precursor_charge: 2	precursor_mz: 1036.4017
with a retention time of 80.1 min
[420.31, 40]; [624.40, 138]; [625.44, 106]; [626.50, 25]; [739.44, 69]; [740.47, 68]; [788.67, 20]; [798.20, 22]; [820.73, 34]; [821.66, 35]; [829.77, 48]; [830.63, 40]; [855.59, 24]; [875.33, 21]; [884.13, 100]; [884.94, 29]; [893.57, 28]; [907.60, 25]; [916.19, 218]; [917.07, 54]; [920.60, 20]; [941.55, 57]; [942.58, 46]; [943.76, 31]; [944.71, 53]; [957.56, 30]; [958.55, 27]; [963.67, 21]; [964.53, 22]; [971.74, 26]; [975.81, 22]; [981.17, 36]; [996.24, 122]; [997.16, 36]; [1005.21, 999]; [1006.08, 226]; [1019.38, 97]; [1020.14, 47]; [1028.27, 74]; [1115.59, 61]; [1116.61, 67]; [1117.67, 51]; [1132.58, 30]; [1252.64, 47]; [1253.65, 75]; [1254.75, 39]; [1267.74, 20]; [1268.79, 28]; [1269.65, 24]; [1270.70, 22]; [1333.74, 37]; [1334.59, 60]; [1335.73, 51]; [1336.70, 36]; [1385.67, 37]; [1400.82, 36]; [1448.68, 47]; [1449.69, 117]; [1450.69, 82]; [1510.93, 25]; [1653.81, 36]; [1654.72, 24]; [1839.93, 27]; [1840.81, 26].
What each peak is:
| m/z | ion |
|---|---|
| 420.31 | y3 +WSK |
| 624.40 | y5 +GF |
| 739.44 | y6 +D |
| 941.55 | y8 +SD |
| 1115.59 | y9 +C[Propionamide] |
| 1252.64 | y10 +H |
| 957.56 | b8 |
| 1448.68 | b12 |
Best candidate: IEGDEEM[Oxidation]HC[Propionamide]SDDGFWSK, weak, 40%; else other, weak, 60%

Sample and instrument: Sample from Homo sapiens. The sample: material: carotid atherosclerotic plaque tissue; clinical group: carotid atherosclerosis; method: SDS-PAGE in-gel tryptic digest, label-free LC-MS/MS; fraction: gel band 2. The proteins were cleaved with trypsin. The data were collected using CID fragmentation. MS2 resolution: low (0.5 m/z tolerance).